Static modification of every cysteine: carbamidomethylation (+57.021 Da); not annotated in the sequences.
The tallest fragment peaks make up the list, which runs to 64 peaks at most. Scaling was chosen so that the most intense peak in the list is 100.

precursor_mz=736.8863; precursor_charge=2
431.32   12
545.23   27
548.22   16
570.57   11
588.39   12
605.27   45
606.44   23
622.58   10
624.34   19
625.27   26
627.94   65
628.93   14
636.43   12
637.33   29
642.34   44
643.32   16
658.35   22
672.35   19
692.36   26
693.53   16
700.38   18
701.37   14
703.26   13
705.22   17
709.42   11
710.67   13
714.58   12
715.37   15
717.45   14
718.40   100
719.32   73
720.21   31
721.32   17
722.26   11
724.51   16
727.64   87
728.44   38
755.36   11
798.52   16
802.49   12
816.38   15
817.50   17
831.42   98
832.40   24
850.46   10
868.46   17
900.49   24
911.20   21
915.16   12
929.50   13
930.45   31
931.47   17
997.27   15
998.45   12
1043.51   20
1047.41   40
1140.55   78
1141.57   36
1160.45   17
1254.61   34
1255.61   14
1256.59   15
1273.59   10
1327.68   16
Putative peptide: SMNPLVLIDEVDK (prob. 99%)
PTMs: none
Measured neutral mass: 1471.758 Da
Residues the ladder does not order: S1-M2, D9-K13
Peaks accounted for: y5 (605.27), y6 (718.40), y7 (831.42), y8 (930.45), y9 (1043.51), y10 (1140.55), y11 (1254.61), y11++ (627.94), b6 (642.34), b7 (755.36), b8 (868.46), b6-H2O (624.34), b6-NH3 (625.27), b8-H2O (850.46), precursor-H2O++ (727.64), y5 13C (606.44), b6 13C (643.32), y7 13C (832.40), y8 13C (931.47), y10 13C (1141.57), y11 13C (1255.61)

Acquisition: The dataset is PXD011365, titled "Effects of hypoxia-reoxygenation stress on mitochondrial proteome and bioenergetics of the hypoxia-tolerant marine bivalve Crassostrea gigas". The biological source of the sample is Magallana gigas. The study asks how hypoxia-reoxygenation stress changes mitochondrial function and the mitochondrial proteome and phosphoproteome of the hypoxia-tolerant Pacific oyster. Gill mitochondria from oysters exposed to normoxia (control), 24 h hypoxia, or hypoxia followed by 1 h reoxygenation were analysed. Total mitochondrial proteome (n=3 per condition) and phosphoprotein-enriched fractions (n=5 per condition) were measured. Recorded for this sample: material: gill mitochondria; extract: phosphoprotein-enriched mitochondrial proteins. Enzyme used for proteolysis: trypsin. Expect fragment mass errors of up to 0.5 m/z.